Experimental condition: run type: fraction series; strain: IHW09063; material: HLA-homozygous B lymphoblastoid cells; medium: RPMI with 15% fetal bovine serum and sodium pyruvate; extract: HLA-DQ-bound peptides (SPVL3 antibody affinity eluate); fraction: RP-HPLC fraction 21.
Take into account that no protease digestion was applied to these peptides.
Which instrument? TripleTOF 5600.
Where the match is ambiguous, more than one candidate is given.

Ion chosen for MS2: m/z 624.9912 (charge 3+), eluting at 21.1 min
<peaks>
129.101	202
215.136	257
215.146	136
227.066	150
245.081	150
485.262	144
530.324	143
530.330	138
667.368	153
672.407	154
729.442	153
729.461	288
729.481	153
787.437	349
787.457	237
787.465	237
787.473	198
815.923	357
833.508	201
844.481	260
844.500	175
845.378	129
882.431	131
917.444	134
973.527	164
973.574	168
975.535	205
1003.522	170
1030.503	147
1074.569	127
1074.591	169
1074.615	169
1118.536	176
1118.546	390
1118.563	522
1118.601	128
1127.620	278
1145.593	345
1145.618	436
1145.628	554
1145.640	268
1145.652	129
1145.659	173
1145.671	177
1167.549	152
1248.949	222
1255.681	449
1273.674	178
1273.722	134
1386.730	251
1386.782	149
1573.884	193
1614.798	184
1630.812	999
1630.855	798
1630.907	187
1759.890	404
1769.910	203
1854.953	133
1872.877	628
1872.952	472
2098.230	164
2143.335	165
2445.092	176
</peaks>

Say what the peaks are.
530.330 → y4
729.461 → y6
844.481 → y7
973.527 → y8
1074.569 → y9
1145.618 → y10
1273.674 → y11
1386.782 → y12
1630.812 → y14
815.923 → y14 2+
1759.890 → y15
1127.620 → y10-H2O
1255.681 → y11-H2O
882.431 → b8-H2O
215.136 → a2
1872.952 → precursor

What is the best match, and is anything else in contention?
* LEDELQATEDAKLRLE (very strong, 99%)